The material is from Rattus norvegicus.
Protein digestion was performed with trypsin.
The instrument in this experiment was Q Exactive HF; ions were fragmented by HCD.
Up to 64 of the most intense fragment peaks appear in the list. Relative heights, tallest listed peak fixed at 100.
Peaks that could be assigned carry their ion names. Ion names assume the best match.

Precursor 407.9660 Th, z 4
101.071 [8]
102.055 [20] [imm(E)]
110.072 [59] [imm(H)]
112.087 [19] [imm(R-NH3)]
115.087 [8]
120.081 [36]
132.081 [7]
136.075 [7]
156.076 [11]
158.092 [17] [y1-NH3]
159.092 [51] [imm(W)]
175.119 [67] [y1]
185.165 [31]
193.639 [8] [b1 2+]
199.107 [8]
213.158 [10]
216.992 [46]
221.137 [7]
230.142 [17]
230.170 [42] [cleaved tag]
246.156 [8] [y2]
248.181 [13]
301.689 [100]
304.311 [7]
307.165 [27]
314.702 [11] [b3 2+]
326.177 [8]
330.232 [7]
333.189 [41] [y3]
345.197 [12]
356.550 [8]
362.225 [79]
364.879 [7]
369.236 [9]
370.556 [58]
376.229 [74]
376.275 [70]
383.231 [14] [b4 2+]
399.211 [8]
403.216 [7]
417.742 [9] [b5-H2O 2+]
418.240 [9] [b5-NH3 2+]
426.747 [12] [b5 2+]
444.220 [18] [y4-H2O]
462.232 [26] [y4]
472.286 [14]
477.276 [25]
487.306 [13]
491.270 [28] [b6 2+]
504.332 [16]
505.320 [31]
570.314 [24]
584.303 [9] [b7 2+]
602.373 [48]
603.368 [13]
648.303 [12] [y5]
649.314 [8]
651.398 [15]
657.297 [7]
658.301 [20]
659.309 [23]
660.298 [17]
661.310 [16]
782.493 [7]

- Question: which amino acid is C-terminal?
  Arginine (R)

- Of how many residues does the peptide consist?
  Residues: 11.

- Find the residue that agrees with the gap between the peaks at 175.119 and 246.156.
  The spacing comes out at 71.037. That corresponds to alanine (A), residue mass 71.037.

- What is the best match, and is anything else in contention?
  [TMT6plex]-RLEHSEWESAR
Posterior probability: 0.99

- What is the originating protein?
  Golgin B1 (Golgb1, G3V6A8), residues 3149 to 3159.

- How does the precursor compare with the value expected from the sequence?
  The error is +4.9 ppm relative to the theoretical m/z of 407.9640.

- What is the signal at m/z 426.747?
  The m/z 426.747 peak is b5 2+, meaning the first 5 residues (RLEHS), charge 2+.